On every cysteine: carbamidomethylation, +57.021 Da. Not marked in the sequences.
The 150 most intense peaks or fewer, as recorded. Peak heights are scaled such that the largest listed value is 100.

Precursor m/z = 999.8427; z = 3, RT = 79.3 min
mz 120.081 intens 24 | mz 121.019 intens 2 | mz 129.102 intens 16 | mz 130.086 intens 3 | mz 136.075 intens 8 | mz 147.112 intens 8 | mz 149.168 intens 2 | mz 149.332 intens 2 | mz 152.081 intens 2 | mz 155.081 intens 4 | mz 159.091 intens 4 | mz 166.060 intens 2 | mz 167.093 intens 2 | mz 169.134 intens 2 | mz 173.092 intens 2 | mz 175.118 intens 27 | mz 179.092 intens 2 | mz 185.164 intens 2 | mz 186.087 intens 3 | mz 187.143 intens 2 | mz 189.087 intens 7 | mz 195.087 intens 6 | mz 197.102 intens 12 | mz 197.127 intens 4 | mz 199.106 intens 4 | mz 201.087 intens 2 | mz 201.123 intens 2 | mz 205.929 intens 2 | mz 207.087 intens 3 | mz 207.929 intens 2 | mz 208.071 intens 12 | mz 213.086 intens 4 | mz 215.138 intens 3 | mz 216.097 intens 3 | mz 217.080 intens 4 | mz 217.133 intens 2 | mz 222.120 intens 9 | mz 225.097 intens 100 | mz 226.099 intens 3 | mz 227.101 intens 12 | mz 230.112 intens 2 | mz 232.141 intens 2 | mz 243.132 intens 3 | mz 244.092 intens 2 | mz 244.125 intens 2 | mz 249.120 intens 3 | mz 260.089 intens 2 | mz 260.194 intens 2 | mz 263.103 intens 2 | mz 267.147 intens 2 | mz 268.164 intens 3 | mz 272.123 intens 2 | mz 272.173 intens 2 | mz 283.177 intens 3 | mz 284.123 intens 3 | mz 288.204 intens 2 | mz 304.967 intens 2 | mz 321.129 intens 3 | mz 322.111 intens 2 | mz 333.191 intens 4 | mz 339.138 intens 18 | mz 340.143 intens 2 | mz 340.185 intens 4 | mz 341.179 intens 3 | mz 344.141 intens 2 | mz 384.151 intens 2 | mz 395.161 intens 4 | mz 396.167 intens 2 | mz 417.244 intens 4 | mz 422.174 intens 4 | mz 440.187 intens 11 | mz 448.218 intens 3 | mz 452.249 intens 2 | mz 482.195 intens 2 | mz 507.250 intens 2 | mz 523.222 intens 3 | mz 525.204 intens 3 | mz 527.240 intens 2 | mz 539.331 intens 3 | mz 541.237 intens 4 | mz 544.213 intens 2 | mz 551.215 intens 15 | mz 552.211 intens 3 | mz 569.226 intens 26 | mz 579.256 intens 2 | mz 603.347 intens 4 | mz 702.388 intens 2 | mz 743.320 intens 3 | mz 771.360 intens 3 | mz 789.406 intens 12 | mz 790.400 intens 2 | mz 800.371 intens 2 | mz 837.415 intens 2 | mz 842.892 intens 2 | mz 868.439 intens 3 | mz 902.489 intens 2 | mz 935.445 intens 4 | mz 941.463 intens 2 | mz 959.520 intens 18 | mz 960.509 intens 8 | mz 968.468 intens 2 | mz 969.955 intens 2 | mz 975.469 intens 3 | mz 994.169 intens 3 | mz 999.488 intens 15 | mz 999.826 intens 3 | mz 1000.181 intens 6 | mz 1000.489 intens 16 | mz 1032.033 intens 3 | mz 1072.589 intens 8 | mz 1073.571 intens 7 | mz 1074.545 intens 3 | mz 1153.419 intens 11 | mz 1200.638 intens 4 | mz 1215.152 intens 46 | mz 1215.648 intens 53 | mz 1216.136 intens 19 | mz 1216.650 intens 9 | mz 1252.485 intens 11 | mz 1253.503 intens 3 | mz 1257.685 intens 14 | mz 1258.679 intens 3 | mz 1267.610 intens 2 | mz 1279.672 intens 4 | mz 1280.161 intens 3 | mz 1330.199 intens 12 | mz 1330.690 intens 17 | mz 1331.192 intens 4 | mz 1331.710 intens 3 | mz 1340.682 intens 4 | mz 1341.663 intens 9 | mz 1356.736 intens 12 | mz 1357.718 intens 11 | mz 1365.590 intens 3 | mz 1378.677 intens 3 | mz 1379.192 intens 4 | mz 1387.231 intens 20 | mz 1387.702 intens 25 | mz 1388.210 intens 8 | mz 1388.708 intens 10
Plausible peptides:
1. SHNTEPGLVLTLGQGDVGQLGLGESVLER and a sodium ion in place of a proton (+21.982 Da), position not fixed by the fragments	probable
Protein match: Regulator of chromosome condensation (Rcc1, Q8VE37)
Position in protein: 29-57
Organism: Mus musculus
Precursor neutral mass: 2996.506 Da
Assigned peaks: 225.097 b2, 1215.648 y24²⁺+i, 1215.152 y24²⁺, 175.118 y1, 569.226 b5, 1387.231 y27²⁺, 339.138 b3, 959.520 y9, 1330.690 y26²⁺+i, 551.215 b5-H2O, 1257.685 y12, 789.406 y7, 1356.736 y13, 197.102 a2, 227.101 int(EP), 1330.199 y26²⁺, 440.187 b4, 1072.589 y10, 189.087 int(ES-CO), 155.081 int(PG), 1331.192 y26²⁺+2i, 422.174 b4-H2O, 603.347 y5, 1279.672 y25²⁺, 199.106 int(EP-CO), 217.080 int(ES), 935.445 b9, 417.244 y3, 197.127 int(LT-H2O), 541.237 a5, 1200.638 y11, 215.138 int(LT), 1258.679 y12+i, 207.087 b2-H2O, 994.169 precursor-NH3³⁺, 226.099 b2+i, 284.123 int(EPG), 1378.677 y27-NH3²⁺, 552.211 b5-NH3, 186.087 int(GQ), 321.129 b3-H2O, 243.132 int(LE), 216.097 int(NT), 268.164 int(PGL), 868.439 y17²⁺, 1032.033 y20²⁺, 340.143 b3+i, 902.489 y8, 187.143 int(LT-CO), 322.111 b3-NH3, 482.195 int(HNTE)

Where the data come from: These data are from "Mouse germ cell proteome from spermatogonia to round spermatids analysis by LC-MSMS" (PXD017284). This one is from Mus musculus. Sample details: material: male germ cells; fraction: fraction 2. Cleaved with trypsin. Tandem mass spectra were obtained on Q Exactive HF by means of HCD fragmentation.